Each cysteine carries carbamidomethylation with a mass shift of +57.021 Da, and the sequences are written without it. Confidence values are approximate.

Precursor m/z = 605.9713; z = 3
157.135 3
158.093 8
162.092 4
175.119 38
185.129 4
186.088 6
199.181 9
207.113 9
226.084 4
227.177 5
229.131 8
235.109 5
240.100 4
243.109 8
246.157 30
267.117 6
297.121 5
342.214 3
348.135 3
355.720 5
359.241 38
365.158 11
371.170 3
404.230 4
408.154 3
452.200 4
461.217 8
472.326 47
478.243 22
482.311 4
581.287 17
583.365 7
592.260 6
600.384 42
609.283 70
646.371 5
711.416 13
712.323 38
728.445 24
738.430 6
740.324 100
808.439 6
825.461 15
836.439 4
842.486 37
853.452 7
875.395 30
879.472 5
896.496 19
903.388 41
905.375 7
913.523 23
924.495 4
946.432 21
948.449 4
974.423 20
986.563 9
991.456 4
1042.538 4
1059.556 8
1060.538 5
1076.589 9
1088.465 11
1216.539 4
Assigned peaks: 175.119 = y1; 246.157 = y2; 359.241 = y3; 472.326 = y4; 600.384 = y5; 728.445 = y6; 842.486 = y7; 913.523 = y8; 1076.589 = y9; 365.158 = b3; 478.243 = b4; 609.283 = b5; 740.324 = b6; 903.388 = b7; 452.200 = b7(2+); 974.423 = b8; 1088.465 = b9; 1216.539 = b10; 158.093 = y1-17; 229.131 = y2-17; 342.214 = y3-17; 583.365 = y5-17; 711.416 = y6-17; 825.461 = y7-17; 896.496 = y8-17; 1059.556 = y9-17; 461.217 = b4-17; 592.260 = b5-17; 581.287 = a5; 712.323 = a6; 875.395 = a7; 946.432 = a8; 157.135 = internal LA-28; 185.129 = internal LA; 186.088 = internal AN; 199.181 = internal LL-28; 207.113 = internal YA-28; 227.177 = internal LL; 235.109 = internal YA; 243.109 = internal NQ; 371.170 = internal NQQ
First choice: RGEIMMYANQQLLAR plus a sodium ion in place of a proton (+21.982 Da), site not determined (probable, 90%)
Measured neutral mass: 1814.892 Da

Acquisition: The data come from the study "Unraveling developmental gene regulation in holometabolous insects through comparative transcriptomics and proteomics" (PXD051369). The sample comes from Bombyx mori. Experimental condition: material: whole animal; time: pupa, day 3 post-pupation; stage: pupa. Digest: trypsin. Measured on Orbitrap Exploris 480 (HCD).